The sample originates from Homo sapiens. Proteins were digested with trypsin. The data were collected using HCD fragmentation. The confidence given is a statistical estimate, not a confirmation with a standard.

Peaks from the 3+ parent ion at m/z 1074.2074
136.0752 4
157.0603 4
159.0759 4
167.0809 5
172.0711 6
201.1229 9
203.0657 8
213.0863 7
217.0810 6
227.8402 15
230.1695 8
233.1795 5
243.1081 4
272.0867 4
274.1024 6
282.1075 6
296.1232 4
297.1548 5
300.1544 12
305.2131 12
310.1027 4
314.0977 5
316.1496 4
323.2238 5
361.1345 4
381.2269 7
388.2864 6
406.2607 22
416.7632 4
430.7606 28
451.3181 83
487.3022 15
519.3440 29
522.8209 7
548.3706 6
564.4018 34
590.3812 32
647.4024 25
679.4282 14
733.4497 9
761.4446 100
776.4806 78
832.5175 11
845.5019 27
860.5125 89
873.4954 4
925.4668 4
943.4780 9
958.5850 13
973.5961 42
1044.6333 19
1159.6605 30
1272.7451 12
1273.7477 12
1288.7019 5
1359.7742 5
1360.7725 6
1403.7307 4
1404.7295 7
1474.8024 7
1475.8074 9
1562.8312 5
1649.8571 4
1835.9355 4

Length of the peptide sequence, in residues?
25 amino acid residues.

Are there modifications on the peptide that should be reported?
Yes (a TMTpro tag on the N-terminus, phosphorylation on S21 and a TMTpro tag on K25).

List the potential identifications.
  [TMTpro]-TLAGNVIADLSDSSADSENLS[Phospho]PDIK[TMTpro] - 99%

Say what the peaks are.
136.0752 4 ?
157.0603 4 ?
159.0759 4 int. SA
167.0809 5 ?
172.0711 6 int. GN
201.1229 9 int. LS
203.0657 8 int. SD
213.0863 7 int. PD
217.0810 6 int. SE
227.8402 15 ?
230.1695 8 ?
233.1795 5 ?
243.1081 4 int. AGN
272.0867 4 ?
274.1024 6 int. SAD
282.1075 6 ?
296.1232 4 ?
297.1548 5 ?
300.1544 12 int. IAD
305.2131 12 tag ion
310.1027 4 ?
314.0977 5 ?
316.1496 4 int. DLS
323.2238 5 ?
361.1345 4 int. DSSA
381.2269 7 ?
388.2864 6 ?
406.2607 22 b1
416.7632 4 ?
430.7606 28 ?
451.3181 83 y1
487.3022 15 ?
519.3440 29 b2
522.8209 7 ?
548.3706 6 ?
564.4018 34 y2
590.3812 32 b3
647.4024 25 b4
679.4282 14 y3
733.4497 9 a5
761.4446 100 b5
776.4806 78 y4
832.5175 11 a6
845.5019 27 y5-H3PO4
860.5125 89 b6
873.4954 4 ?
925.4668 4 y5-H2O
943.4780 9 y5
958.5850 13 y6-H3PO4
973.5961 42 b7
1044.6333 19 b8
1159.6605 30 b9
1272.7451 12 b10
1273.7477 12 b10 13C
1288.7019 5 y9-H3PO4
1359.7742 5 b11
1360.7725 6 b11 13C
1403.7307 4 y10-H3PO4
1404.7295 7 y10-H3PO4 13C
1474.8024 7 b12
1475.8074 9 b12 13C
1562.8312 5 ?
1649.8571 4 ?
1835.9355 4 ?